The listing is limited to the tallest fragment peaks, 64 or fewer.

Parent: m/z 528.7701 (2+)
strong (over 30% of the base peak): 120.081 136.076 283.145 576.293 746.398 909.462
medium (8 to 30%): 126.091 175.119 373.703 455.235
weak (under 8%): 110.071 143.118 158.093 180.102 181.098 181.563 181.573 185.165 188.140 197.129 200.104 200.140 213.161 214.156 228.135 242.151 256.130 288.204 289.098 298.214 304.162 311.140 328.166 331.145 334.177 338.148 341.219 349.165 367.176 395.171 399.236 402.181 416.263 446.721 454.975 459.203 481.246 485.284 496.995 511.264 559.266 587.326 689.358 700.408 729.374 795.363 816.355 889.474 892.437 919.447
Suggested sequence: FYK(ac)C(cam)QLR
P(correct): 99%
Mods: acetylation on K3 and carbamidomethylation on C4
Elemental formula: C48H73N13O12S
Intensity explained: 88%
Bond coverage: 6 of 6
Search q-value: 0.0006
Source protein: Dolichyl-phosphate-mannose--protein mannosyltransferase 4 (PMT4, P46971)
Species: Saccharomyces cerevisiae
Neutral mass: 1055.526 Da
Labelled peaks: F immonium (120.08), K(ac)-NH3 immonium (126.09), Y immonium (136.08), K(ac) immonium (143.12), y_1-NH3 (158.09), y_1 (175.12), int(QL-CO) (214.16), int(QL) (242.15), a_2 (283.15), y_2 (288.20), int(C(cam)Q) (289.10), b_2 (311.14), int(K(ac)C(cam)) (331.15), int(YK(ac)) (334.18), y_5 2+ (373.70), y_3-NH3 (399.24), int(C(cam)QL) (402.18), y_3 (416.26), y_6-NH3 2+ (446.72), y_6 2+ (455.24), int(K(ac)C(cam)Q) (459.20), b_3 (481.25), y_4-NH3 (559.27), y_4 (576.29), y_5-NH3 (729.37), y_5 (746.40), y_6-NH3 (892.44), y_6 (909.46)

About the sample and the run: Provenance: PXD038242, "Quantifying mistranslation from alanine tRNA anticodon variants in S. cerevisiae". Sample species: Saccharomyces cerevisiae. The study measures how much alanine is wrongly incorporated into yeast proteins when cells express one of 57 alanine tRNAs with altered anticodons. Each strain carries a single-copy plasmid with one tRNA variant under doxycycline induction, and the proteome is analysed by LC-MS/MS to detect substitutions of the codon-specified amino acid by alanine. Experimental condition: material: cells; medium: medium lacking leucine and uracil. The digesting enzyme was trypsin. Instrument = Orbitrap Eclipse; fragmentation = HCD.